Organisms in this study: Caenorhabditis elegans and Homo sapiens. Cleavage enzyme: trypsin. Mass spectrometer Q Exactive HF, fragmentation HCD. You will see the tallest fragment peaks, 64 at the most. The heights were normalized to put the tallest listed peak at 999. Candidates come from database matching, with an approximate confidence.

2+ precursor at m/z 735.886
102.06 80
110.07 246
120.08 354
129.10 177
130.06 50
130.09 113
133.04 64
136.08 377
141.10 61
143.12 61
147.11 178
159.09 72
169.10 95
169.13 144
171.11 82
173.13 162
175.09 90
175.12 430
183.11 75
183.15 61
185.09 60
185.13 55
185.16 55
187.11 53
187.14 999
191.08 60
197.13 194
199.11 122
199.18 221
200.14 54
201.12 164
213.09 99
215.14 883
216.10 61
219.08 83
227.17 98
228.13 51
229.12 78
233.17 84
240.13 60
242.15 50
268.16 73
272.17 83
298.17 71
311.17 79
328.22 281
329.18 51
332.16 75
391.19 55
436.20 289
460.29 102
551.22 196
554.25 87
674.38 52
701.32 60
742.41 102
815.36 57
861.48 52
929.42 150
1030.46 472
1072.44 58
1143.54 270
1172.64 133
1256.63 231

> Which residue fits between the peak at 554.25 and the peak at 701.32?
Gap of 147.07 observed, consistent with residue mass 147.07 for phenylalanine (F).

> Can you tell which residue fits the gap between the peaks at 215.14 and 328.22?
The residue mass of leucine or isoleucine (L/I) is 113.08, which matches the gap of 113.08.

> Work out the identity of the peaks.
a2 at 187.14 | b2 at 215.14 | y8 at 1030.46 | y1 at 175.12 | immonium Y at 136.08 | immonium F at 120.08 | b3 at 328.22 | y9 at 1143.54 | y10 at 1256.63 | internal IL-CO at 199.18 | b2-H2O at 197.13 | y7 at 929.42 | internal IL at 227.17 | y4 at 554.25 | internal ITN-H2O at 311.17 | internal TN at 216.10 | y5 at 701.32 | y6 at 815.36 | y3 at 391.19 | internal ITN at 329.18

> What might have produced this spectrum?
- TILITNNFYTDR [99%]

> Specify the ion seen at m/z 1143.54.
m/z 1143.54 corresponds to y9, i.e. the last 9 residues (ITNNFYTDR), charge 1+.